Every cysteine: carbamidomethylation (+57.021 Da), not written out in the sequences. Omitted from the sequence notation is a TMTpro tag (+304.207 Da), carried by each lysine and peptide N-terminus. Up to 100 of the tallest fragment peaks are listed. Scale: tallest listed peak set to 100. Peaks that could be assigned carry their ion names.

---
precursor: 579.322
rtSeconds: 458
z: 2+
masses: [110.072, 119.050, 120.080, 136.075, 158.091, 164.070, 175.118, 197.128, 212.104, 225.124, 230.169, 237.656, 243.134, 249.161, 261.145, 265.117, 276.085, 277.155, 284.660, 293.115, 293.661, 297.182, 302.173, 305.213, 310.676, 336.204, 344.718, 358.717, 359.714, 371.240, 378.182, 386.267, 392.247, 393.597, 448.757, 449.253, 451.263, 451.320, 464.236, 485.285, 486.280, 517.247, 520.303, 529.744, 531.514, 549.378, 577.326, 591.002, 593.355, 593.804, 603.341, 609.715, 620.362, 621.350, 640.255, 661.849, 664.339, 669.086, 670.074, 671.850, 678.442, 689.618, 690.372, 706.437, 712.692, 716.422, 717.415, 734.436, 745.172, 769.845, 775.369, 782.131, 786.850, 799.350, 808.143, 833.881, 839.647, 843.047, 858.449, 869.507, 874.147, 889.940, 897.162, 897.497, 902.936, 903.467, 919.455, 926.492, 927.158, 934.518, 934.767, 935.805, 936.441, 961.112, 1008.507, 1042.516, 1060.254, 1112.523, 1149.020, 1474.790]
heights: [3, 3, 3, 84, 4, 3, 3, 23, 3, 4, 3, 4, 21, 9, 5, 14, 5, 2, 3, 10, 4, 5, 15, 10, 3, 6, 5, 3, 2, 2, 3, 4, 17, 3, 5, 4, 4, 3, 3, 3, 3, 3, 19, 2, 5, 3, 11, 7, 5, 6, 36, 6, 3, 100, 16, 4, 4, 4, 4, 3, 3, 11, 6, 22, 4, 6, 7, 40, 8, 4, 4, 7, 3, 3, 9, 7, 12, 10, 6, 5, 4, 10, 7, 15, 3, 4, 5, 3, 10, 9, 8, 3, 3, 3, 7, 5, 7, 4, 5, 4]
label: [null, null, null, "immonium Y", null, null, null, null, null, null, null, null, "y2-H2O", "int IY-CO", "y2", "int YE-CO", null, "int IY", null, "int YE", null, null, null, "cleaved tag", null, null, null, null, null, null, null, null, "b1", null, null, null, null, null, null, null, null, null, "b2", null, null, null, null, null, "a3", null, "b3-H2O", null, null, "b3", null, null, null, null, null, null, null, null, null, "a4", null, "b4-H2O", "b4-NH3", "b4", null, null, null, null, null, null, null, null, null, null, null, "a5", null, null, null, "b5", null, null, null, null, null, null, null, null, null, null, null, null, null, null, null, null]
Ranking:
#1 SQTIYEI, probability 90%
Modified residues: only the fixed ones
Elemental formula: C46[13C]7H85N9[15N]2O17
Monoisotopic mass: 1156.6300 Da
Bonds covered: 5 of 6
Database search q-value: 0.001
Measured neutral mass: 1156.629 Da
Termini: one end was not made by the enzyme
Order not fixed by the main ion series: E6-I7

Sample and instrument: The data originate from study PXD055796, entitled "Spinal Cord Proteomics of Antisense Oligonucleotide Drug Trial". Species sampled: Homo sapiens. Conditions of this sample: run type: fraction series; material: spinal cord tissue; extract: high-pH reversed-phase peptide fraction; fraction: 56. The protease here was trypsin. For these measurements the instrument was Orbitrap Astral and fragmentation was done by HCD.